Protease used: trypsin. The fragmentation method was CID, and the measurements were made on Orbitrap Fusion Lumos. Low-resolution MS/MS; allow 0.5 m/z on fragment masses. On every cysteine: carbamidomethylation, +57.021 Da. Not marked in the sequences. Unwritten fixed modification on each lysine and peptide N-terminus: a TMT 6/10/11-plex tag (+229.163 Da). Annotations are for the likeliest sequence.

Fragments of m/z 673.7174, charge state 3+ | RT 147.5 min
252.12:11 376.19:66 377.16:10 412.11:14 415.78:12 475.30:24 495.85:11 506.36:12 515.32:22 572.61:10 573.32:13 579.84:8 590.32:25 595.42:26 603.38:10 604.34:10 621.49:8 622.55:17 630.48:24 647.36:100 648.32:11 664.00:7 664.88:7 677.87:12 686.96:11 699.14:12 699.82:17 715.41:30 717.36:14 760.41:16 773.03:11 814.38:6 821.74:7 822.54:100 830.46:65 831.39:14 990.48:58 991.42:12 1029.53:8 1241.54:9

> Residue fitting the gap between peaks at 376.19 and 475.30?
Peak-to-peak difference 99.11; matches valine (V), residue mass 99.07.

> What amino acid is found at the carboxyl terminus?
K, lysine.

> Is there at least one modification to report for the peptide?
No modification to report.

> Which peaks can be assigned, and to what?
ion	m/z
y1 +K	376.19
y2 +V	475.30
y3 +D	590.32
y4 +G	647.36
y5 +I	760.41
y8 +PAT	1029.53
y8(2+)	515.32
y9(2+) +C	595.42
b4	717.36
b5 +I	830.46
b5(2+)	415.78
b6 +C	990.48
b6(2+)	495.85
b8(2+) +PA	579.84
b9(2+) +T	630.48
b10(2+) +I	686.96
b11(2+) +G	715.41
b12(2+) +D	773.03
b13(2+) +V	822.54
y3-NH3	573.32
y8-H2O(2+)	506.36
b9-H2O(2+)	621.49
b10-H2O(2+)	677.87
y11-NH3(2+) or y11-H2O(2+)	699.82
y1 13C	377.16
y4 13C	648.32
b5 13C	831.39
b6 13C	991.42

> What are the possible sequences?
NPYLICPATIGDVK
Certainty: 99%
Other possibilities: none found

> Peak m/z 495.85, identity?
That peak, m/z 495.85, is b6(2+): the first 6 residues (NPYLIC), charge 2+.

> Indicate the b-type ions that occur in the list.
b4, b5, b6, b8, b9, b10, b11, b12 and b13.

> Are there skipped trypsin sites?
Zero.